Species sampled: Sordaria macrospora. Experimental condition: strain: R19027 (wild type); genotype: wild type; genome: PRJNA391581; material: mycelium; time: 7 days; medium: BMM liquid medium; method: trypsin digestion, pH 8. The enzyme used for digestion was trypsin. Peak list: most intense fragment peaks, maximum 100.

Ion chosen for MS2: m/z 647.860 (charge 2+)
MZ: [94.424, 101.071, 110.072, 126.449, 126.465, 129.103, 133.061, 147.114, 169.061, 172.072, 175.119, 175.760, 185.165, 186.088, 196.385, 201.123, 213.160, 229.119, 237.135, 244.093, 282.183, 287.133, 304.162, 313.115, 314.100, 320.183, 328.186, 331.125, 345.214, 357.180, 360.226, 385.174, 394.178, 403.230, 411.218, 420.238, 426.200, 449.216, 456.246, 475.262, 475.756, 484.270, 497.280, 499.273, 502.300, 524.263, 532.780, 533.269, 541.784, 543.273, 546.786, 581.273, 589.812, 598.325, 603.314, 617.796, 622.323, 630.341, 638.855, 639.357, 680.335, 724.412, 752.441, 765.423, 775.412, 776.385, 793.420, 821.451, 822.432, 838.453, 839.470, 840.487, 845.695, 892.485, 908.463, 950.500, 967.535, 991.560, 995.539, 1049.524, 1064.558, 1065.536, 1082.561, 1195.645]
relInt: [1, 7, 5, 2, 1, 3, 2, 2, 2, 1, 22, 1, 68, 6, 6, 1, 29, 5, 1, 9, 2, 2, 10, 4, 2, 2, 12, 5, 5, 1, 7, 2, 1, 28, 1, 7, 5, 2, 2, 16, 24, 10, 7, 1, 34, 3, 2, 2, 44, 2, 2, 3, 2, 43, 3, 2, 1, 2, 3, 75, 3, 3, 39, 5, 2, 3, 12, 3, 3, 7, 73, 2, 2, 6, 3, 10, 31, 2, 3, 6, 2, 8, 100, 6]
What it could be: {"VLDQSLHVVER": "99%"}
Modifications: none
Formula: C56H95N17O18
Monoisotopic mass: 1293.7041 Da
Explained intensity: 87%
Backbone bonds with an ion: 10 of 10
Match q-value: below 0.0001
Protein match: Nuclease S1 (SMACR_01596, A0A8S8ZWP7)
Location: 117-127
Order not shown by the fragments: none
Annotated peaks:
- 101.071: imm. Q
- 110.072: imm. H
- 175.119: y1
- 185.165: a2
- 201.123: int SL
- 213.160: b2
- 229.119: int LD
- 237.135: int HV
- 244.093: int DQ
- 287.133: y2-NH3
- 304.162: y2
- 313.115: int DQS-H2O
- 320.183: y5^2
- 328.186: b3
- 331.125: int DQS
- 357.180: int LDQ
- 403.230: y3
- 420.238: y7^2
- 456.246: b4
- 475.262: y8-H2O^2
- 475.756: y8-NH3^2
- 484.270: y8^2
- 502.300: y4
- 532.780: y9-H2O^2
- 533.269: y9-NH3^2
- 541.784: y9^2
- 543.273: b5
- 589.812: y10-NH3^2
- 598.325: y10^2
- 638.855: parent-H2O^2
- 639.357: y5
- 752.441: y6
- 765.423: a7
- 775.412: b7-H2O
- 793.420: b7
- 839.470: y7
- 892.485: b8
- 950.500: y8-NH3
- 967.535: y8
- 991.560: b9
- 1064.558: y9-H2O
- 1065.536: y9-NH3
- 1082.561: y9
- 1195.645: y10